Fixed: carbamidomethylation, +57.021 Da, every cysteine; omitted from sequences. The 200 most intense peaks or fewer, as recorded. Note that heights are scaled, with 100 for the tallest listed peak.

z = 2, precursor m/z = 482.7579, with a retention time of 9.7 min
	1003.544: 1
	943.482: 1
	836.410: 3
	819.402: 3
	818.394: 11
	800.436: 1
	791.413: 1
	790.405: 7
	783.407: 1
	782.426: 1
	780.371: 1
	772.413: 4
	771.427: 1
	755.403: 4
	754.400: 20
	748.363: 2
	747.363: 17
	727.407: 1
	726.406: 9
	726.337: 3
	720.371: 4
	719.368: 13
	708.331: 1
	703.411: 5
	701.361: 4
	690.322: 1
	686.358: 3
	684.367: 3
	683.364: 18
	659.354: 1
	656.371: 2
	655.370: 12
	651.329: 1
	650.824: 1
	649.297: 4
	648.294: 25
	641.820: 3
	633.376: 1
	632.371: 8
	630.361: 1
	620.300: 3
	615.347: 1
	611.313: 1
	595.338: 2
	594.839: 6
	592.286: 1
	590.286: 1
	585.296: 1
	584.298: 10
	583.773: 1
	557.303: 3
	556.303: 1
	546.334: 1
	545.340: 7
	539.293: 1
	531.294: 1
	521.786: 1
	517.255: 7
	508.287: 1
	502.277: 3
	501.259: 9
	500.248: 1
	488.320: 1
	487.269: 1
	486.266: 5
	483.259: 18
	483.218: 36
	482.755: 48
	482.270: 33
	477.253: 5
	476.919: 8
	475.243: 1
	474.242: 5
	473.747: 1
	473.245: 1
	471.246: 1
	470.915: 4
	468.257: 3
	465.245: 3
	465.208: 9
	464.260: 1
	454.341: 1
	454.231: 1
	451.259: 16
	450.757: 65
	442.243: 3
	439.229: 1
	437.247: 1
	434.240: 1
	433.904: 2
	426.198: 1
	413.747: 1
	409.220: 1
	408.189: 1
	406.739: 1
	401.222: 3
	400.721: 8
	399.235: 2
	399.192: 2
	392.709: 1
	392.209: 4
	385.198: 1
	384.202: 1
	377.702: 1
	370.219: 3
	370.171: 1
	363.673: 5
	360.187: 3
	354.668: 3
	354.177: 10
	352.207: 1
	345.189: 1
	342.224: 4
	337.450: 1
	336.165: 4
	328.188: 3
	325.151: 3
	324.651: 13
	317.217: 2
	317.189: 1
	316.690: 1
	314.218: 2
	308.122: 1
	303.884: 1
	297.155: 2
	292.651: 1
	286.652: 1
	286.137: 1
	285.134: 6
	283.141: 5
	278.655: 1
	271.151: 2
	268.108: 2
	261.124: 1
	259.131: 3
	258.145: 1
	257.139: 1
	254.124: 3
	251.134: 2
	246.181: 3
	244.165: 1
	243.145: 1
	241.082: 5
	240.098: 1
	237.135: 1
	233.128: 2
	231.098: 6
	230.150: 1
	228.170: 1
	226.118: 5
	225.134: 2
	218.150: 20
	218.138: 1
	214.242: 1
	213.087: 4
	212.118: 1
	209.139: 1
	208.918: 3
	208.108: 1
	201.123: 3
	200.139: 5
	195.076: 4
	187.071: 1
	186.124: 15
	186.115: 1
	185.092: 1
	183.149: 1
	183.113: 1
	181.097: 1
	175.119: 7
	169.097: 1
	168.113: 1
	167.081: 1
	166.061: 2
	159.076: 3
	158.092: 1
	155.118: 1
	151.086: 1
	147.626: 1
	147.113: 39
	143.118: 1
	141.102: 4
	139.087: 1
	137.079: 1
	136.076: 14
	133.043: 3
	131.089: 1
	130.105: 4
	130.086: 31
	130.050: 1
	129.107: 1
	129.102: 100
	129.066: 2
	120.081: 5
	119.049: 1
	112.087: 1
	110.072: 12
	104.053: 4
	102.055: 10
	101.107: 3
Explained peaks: y1 +K at 147.113; y2 +A at 218.150; y3 +V at 317.217; b2 +NR at 271.151; b3 +V at 370.219; b4 +M(ox) at 517.255; b4^2+ at 259.131; b5 +M at 648.294; b5^2+ at 324.651; b6 +V at 747.363; b7 +A at 818.394; y1-H2O at 129.102; y1-NH3 at 130.086; y2-H2O at 200.139; y2-NH3 at 201.123; y5-CH4SO at 531.294; y6-CH4SO at 630.361; b2-NH3 at 254.124; b3-H2O at 352.207; b5-CH4SO at 584.298; b6-CH4SO at 683.364; b7-CH4SO at 754.400; a3 at 342.224; a5 at 620.300; a6 at 719.368; a7 at 790.405; parent-CH4SO^2+ at 450.757; parent-H2O^2+ at 473.747; parent-NH3^2+ at 474.242; parent^2+ at 482.755; imm(K) at 101.107; imm(M) at 104.053; imm(R-NH3) at 112.087; y1-NH3 isotope at 131.089; b5^2+ isotope at 325.151; parent-CH4SO^2+ isotope at 451.259; parent^2+ isotope at 483.259; b5-CH4SO isotope at 585.296; b5 isotope at 649.297; b6-CH4SO isotope at 684.367; a6 isotope at 720.371; b6 isotope at 748.363; b7-CH4SO isotope at 755.403; a7 isotope at 791.413; b7 isotope at 819.402
Best hit: NRVM(ox)MVAK
Estimated probability: 55%
Close rivals: NRVMM(ox)VAK (confidence 40%)
Too few site-determining ions to place the modification firmly.
Protein's organism: Homo sapiens | Precursor neutral mass: 963.501 Da

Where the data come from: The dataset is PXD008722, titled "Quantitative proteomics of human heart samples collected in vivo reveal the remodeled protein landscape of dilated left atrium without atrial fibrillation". Species: Homo sapiens. Experimental condition: material: right atrium biopsy; clinical group: mitral valve regurgitation; fraction: 1. Digestion protease: trypsin. Measured on Q Exactive (HCD).